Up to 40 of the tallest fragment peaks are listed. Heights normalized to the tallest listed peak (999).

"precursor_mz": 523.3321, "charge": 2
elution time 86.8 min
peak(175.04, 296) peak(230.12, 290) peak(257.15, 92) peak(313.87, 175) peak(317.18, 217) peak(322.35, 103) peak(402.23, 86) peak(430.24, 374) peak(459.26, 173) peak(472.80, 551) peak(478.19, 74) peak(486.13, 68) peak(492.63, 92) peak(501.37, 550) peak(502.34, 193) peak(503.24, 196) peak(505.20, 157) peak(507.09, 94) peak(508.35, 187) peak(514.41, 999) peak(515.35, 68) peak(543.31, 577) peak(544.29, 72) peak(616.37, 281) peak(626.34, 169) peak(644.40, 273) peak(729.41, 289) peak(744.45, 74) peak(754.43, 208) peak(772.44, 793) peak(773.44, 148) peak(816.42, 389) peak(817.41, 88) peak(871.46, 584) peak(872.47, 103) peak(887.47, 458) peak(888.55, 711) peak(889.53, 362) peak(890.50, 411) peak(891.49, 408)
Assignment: [TMT6plex]-SLLTQVR
Estimated probability: 99%
Close rivals: none found
Modifications: a TMT 6/10/11-plex tag on the N-terminus
Elemental formula: C43[13C]4H85N12[15N]O13
Bonds covered: 6 of 6
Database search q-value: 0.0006
Organism: Mus musculus
Precursor neutral mass: 1044.650 Da
Stretches of unproven order: none
Ion assignments: 514.41: parent-H2O^2, 772.44: b5, 871.46: b6, 543.31: b3, 430.24: b2, 175.04: y1, 729.41: y6, 616.37: y5, 644.40: b4, 317.18: b1, 754.43: b5-H2O, 503.24: y4, 626.34: b4-H2O, 773.44: b5 M+1, 872.47: b6 M+1, 257.15: y2-NH3, 402.23: y3 or a2, 744.45: a5, 544.29: b3 M+1, 486.13: y4-NH3

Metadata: Sample organism: Mus musculus. The study tests whether alternative complement pathway factor B (Cfb) is needed for sub-RPE deposit formation in Efemp1 R345W knock-in mice, a model with features of age-related macular degeneration. Eye proteomes from aged mice of different genotypes were compared by TMT11 multiplexed quantitative proteomics. All runs are fractions of one pooled labelled sample. Proteolytic enzyme: trypsin. The spectra come from Orbitrap Fusion Lumos, and fragmentation was by CID. The fragment scans are low resolution (about ±0.5 m/z).